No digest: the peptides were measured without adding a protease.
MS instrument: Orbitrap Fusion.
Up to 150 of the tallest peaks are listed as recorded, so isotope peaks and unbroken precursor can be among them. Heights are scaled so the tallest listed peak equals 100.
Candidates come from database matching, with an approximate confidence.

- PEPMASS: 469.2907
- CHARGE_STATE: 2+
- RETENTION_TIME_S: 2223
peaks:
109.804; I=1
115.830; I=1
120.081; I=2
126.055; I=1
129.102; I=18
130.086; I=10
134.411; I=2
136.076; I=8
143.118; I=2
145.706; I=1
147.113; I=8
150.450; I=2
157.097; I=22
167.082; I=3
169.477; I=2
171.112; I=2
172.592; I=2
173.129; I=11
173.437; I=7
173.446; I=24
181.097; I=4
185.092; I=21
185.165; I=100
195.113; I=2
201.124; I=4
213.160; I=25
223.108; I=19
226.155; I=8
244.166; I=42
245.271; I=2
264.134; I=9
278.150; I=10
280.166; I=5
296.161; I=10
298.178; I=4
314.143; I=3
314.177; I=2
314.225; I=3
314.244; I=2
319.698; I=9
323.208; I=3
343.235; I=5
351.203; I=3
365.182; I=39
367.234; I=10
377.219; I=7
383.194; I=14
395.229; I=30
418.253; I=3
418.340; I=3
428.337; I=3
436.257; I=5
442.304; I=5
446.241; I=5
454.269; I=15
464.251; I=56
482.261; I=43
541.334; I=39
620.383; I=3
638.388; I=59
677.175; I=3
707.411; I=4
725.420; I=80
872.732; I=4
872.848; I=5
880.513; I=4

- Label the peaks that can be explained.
  129.102 y1-H2O; 130.086 y1-NH3; 147.113 y1; 157.097 int. SP-CO; 167.082 int. SP-H2O; 173.129 int. IS-CO; 185.092 int. SP; 185.165 a2; 195.113 int. PP; 201.124 int. IS; 213.160 b2; 226.155 y2-H2O; 244.166 y2; 278.150 int. PPT-H2O; 280.166 int. ISP-H2O; 296.161 int. PPT; 298.178 int. ISP; 319.698 y6(2+); 343.235 y3; 383.194 int. SPPT; 395.229 int. ISPP; 541.334 y5; 620.383 y6-H2O; 638.388 y6; 707.411 y7-H2O; 725.420 y7

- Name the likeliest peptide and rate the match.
  - VISPPTVPK: 99%

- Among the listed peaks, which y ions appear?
  y1, y2, y3, y5, y6 and y7.

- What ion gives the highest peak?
  It is a2 at m/z 185.165: the first 2 residues (VI), charge 1+, minus CO.

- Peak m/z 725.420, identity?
  Identity of m/z 725.420: y7 - the last 7 residues (SPPTVPK), charge 1+.